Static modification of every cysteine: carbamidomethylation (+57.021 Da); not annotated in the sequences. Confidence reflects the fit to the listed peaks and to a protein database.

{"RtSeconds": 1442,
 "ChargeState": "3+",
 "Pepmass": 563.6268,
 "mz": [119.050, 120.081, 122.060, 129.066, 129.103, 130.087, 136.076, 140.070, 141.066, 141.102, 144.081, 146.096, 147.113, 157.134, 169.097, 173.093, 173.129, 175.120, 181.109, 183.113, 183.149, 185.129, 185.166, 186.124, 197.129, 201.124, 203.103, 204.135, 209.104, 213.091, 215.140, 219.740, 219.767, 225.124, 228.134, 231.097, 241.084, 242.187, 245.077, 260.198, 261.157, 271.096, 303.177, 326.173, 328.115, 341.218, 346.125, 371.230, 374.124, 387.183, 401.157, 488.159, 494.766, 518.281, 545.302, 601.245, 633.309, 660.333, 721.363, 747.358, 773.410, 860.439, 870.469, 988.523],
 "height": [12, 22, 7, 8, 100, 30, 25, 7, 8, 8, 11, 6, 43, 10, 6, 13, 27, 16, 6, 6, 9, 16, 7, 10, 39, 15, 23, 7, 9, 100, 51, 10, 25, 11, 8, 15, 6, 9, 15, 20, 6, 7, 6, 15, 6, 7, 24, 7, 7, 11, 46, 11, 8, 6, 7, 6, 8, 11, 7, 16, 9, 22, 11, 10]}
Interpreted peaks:
- 147.113: y1 +K
- 260.198: y2 +I
- 518.281: y4 +EE
- 633.309: y5 +D
- 747.358: y6 +N
- 860.439: y7 +L
- 988.523: y8 +K
- 494.766: y8²⁺
- 129.103: y1-H2O
- 130.087: y1-NH3
- 242.187: y2-H2O
- 371.230: y3-H2O
- 225.124: b2-H2O
- 326.173: b3-H2O
- 215.140: a2
- 328.115: internal TED-H2O
- 346.125: internal TED
Sequence: ELTEDLKLNDEEIK
Posterior probability: 99%
Chemical formula: C72H121N17O29 | Precursor error: +4.1 ppm | Bond coverage: 7 of 13 | Order not fixed by the main ion series: E1-L6

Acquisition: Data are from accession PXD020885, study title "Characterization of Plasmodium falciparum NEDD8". Material from Saccharomyces cerevisiae was analysed. Experimental condition: strain: BY4741; material: anti-HA immunoprecipitate of cell lysate; genotype: rub1 deletion expressing HA-tagged P. falciparum NEDD8; treatment: anti-HA immunoprecipitation; medium: YPD; extract: in-gel tryptic digest. Protein digestion was performed with trypsin. Precursors were fragmented using HCD; instrument: Q Exactive HF.